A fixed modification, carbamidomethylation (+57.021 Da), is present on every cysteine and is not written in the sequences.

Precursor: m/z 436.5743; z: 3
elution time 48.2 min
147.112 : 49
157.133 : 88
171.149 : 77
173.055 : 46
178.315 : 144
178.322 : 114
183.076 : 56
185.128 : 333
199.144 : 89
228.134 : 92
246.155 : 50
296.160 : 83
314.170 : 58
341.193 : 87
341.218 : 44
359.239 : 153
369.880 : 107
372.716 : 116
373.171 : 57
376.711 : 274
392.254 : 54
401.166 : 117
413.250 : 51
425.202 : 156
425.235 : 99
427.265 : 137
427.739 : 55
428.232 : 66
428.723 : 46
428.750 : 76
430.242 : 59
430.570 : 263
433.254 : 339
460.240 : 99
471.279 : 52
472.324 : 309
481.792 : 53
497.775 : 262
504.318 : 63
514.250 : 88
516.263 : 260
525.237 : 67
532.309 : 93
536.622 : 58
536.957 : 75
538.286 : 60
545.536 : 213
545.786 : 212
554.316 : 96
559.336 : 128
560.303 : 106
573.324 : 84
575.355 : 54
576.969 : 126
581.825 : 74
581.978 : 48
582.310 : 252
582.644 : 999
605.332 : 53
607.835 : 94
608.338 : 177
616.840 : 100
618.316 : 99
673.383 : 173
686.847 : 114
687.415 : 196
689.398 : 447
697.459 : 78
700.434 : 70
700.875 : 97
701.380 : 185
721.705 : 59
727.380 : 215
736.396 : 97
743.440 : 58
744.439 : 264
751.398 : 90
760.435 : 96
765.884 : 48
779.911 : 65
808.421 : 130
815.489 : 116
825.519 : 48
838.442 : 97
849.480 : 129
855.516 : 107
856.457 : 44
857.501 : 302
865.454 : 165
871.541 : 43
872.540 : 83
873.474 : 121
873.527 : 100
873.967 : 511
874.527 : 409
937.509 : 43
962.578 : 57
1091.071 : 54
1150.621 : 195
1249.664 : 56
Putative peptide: EALELAGHVNVR
Estimated probability: 75%
Alternative assignments: EALEIAGHVNVR, 25%
Observed mass: 1306.701 Da
Fragment annotation under the best match:
* 183.076 = b2-H2O+
* 296.160 = b3-H2O+
* 314.170 = b3+
* 341.193 = y6++
* 369.880 = y10+++
* 376.711 = y7++
* 425.202 = b4-H2O+
* 430.570 = parent-H2O+++
* 433.254 = y8++
* 460.240 = c4+
* 471.279 = z4+
* 497.775 = y9++
* 538.286 = b5-H2O+
* 554.316 = y10++
* 573.324 = c5+
* 581.825 = z11++
* 608.338 = z5+
* 701.380 = c7+
* 736.396 = z7+
* 838.442 = c8+
* 849.480 = z8+
* 937.509 = c9+
* 1150.621 = c11+
Further peaks fit a co-eluting peptide: LANAPFIK, charge 2, m/z 437.26; its peaks: y1+ 147.112, b2+ 185.128, y4+ 504.318, y5+ 575.355, y6+ 689.398, y7+ 760.435

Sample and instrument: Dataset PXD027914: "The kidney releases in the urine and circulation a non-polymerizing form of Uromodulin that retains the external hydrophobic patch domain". Experimental condition: organism: Homo sapiens; method: Orbitrap Fusion Lumos, trypsin digest, EThcD. Cleavage enzyme: trypsin. Method used for fragmentation: EThcD.